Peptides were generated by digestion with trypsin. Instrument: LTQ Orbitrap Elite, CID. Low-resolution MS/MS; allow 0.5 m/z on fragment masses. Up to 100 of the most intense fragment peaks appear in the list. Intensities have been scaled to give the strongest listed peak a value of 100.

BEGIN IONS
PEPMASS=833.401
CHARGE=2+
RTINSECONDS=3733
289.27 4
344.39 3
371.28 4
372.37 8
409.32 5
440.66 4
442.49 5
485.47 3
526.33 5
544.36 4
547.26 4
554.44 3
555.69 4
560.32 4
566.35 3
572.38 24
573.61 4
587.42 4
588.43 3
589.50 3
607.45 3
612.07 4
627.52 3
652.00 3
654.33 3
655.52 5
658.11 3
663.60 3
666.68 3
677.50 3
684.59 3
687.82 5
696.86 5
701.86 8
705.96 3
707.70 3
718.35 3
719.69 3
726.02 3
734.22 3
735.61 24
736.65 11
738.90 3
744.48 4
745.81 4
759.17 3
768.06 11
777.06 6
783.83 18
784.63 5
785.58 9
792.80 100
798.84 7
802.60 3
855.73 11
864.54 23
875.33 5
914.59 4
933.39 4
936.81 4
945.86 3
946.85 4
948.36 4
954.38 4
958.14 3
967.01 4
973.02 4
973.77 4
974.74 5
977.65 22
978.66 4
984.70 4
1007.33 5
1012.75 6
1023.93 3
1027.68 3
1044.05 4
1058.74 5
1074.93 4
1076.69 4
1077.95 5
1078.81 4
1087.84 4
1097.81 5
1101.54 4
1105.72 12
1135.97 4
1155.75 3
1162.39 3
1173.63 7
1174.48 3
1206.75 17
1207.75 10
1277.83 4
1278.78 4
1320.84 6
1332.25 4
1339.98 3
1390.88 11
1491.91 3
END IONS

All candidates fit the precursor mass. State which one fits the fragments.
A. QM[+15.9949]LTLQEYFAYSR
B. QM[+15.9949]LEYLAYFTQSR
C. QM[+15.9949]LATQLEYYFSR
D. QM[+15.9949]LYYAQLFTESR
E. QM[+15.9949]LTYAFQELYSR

Answer: C

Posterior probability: 99%
Annotation: 371.28 is b3-18 | 372.37 is b3-17 | 409.32 is y3 | 544.36 is b5-17 | 554.44 is y4-18 | 572.38 is y4 | 735.61 is y5 | 736.65 is y5 13C | 785.58 is b7-17 | 802.60 is b7 | 864.54 is y6 | 914.59 is b8-17 | 977.65 is y7 | 978.66 is y7 13C | 1076.69 is b9-18 | 1105.72 is y8 | 1206.75 is y9 | 1207.75 is y9 13C | 1277.83 is y10 | 1390.88 is y11 | 1491.91 is b12